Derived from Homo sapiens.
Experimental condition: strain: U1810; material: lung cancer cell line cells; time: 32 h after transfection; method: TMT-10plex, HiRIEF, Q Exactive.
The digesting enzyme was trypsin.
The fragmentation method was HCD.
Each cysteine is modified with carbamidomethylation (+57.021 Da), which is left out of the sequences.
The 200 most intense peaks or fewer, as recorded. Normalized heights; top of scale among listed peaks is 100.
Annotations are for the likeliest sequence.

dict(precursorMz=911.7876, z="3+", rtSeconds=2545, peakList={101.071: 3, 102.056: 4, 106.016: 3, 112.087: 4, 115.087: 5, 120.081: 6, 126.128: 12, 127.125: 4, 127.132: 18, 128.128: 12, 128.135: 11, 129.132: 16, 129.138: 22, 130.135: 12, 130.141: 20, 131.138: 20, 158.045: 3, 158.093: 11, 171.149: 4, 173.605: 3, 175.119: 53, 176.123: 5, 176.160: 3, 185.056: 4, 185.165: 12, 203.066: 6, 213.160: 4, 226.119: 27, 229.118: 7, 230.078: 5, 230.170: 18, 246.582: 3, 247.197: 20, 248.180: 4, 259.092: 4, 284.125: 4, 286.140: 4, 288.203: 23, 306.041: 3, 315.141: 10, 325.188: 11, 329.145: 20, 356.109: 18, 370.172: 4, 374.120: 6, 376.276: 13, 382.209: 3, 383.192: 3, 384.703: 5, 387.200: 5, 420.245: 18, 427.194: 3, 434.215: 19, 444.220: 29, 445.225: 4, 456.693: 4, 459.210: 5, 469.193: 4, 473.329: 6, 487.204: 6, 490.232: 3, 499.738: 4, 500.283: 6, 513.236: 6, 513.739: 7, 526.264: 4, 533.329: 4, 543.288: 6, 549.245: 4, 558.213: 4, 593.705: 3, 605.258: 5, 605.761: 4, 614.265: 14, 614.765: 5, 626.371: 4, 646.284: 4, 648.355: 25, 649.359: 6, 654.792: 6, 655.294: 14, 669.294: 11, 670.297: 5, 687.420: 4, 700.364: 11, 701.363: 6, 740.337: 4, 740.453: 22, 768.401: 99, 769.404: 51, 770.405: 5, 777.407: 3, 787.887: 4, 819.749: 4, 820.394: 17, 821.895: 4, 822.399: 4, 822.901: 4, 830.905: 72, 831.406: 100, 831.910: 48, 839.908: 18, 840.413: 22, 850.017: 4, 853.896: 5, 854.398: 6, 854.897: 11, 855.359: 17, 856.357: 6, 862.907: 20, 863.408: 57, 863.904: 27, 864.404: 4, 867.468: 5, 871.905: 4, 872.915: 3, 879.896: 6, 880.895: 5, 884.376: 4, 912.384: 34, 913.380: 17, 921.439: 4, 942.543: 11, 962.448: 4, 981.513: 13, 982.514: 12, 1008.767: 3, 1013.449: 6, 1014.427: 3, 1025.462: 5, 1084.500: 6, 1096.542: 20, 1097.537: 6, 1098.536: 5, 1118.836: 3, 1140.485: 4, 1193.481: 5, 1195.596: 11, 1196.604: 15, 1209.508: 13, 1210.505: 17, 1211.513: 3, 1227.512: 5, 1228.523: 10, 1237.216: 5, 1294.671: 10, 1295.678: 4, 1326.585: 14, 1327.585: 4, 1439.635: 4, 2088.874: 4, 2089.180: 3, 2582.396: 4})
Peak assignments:
m/z 768.401: y7
m/z 175.119: y1
m/z 769.404: y7 M+1
m/z 444.220: y4
m/z 329.145: internal QEA
m/z 1096.542: y10
m/z 855.359: b7
m/z 1210.505: b11-NH3
m/z 1196.604: y11 M+1
m/z 614.265: b11²⁺
m/z 1326.585: b12
m/z 655.294: b12-NH3²⁺
m/z 981.513: y9
m/z 1209.508: b11-H2O
m/z 982.514: y9 M+1
m/z 669.294: b5
m/z 158.093: y1-NH3
m/z 325.188: internal VPQ
m/z 1195.596: y11
m/z 1294.671: y12
m/z 315.141: b2
m/z 513.739: b9²⁺ M+1
m/z 856.357: b7 M+1
m/z 513.236: b9²⁺
m/z 543.288: y5
m/z 654.792: b12-H2O²⁺
m/z 1097.537: y10 M+1
m/z 770.405: y7 M+2
m/z 1025.462: b9
m/z 614.765: b11²⁺ M+1
m/z 176.123: y1 M+1
m/z 670.297: b5 M+1
m/z 1098.536: y10 M+2
m/z 1227.512: b11
m/z 384.703: y7²⁺
m/z 605.258: b11-H2O²⁺
m/z 387.200: y3
m/z 867.468: y8
m/z 1327.585: b12 M+1
m/z 526.264: y5-NH3
m/z 1140.485: b10
m/z 286.140: internal DGI
m/z 456.693: b8²⁺
m/z 112.087: imm. R-NH3
m/z 370.172: y3-NH3
m/z 445.225: y4 M+1
m/z 102.056: imm. E
m/z 740.337: b6
m/z 1295.678: y12 M+1
m/z 605.761: b11-H2O²⁺ M+1
m/z 1211.513: b11-NH3 M+1
m/z 382.209: internal PQVG
m/z 427.194: y4-NH3
m/z 101.071: imm. Q
Peptide candidates:
* [+43.0058]-DRPQEADGIDSVIVVDNVPQVGPDR (prob. 0.99)
Mods: carbamylation on the N-terminus; Elemental formula: C114H185N35O43; Calculated monoisotopic mass: 2732.3366 Da; Error: +1.6 ppm; Intensity explained: 36%; Cleavages seen: 19 of 24; Observed mass: 2732.341 Da